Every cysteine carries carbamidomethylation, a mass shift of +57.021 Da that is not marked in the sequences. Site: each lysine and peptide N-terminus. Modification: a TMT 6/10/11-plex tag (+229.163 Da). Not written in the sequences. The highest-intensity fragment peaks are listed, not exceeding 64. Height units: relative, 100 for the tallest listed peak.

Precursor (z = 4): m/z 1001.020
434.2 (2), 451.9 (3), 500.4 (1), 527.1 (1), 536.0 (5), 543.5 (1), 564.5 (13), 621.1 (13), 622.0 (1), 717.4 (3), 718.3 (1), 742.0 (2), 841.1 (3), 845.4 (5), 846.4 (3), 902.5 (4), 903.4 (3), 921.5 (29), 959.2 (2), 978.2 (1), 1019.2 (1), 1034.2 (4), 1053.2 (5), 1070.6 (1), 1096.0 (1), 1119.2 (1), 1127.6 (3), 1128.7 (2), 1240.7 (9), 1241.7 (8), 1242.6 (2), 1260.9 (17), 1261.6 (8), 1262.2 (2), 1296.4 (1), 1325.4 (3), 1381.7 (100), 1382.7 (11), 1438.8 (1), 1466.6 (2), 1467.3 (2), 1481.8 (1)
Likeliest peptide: GFP[+15.9949]GLQGPAGLP[+15.9949]GAP[+15.9949]GISLPSLIAGQP[+15.9949]GDP[+15.9949]GRP[+15.9949]GLDGER
ID confidence: 30%
Measured neutral mass: 4000.051 Da
Fragment matches: y28+++ = 921.5; y25++ = 1260.9; b11++ = 621.1; b10++ = 564.5; b11 = 1240.7; b11 iso1 = 1241.7; b9++ = 536.0; b6 = 845.4; y33+++ = 1053.2; b7 = 902.5; y25+++ = 841.1; b7 iso1 = 903.4; b10 = 1127.6; b6 iso1 = 846.4; b5 = 717.4; b10 iso1 = 1128.7; b2 = 434.2; b5 iso1 = 718.3; b9 = 1070.6; b14 = 1481.8

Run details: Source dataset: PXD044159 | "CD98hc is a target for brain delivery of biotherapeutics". The origin of the sample is Homo sapiens. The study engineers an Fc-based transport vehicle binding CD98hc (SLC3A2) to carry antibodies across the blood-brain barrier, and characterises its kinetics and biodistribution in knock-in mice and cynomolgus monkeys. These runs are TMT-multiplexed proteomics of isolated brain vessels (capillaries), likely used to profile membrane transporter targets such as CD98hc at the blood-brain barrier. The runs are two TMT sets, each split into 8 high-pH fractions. Proteolysis was carried out with trypsin. Measured on Orbitrap Fusion (CID). The fragment scans are low resolution (about ±0.5 m/z).